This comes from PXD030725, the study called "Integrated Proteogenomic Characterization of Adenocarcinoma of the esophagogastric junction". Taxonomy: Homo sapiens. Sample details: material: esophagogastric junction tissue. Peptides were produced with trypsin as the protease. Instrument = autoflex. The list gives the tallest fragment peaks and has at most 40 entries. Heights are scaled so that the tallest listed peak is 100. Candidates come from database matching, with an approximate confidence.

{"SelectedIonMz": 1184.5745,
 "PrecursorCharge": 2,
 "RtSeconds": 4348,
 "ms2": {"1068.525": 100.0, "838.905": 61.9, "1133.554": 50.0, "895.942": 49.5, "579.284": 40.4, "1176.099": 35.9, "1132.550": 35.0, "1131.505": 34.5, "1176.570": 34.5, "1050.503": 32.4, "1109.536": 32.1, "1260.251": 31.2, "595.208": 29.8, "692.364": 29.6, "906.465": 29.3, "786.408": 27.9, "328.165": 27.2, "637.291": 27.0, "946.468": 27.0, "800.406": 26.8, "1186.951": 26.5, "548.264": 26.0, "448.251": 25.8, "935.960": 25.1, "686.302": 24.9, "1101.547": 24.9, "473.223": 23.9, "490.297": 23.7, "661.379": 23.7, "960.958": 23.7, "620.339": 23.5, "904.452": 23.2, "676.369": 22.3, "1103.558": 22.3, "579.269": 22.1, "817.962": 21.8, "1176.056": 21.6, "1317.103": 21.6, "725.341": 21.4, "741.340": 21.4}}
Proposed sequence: IGYLAASQSFHEGTDVIMLTTN
Chance of being right: 60%
Competing matches: none of these (prob. 40%)
Fragment ions:
* 838.905 = b16²⁺
* 579.284 = y5
* 692.364 = y6
* 906.465 = y8
* 960.958 = b18²⁺
* 676.369 = b7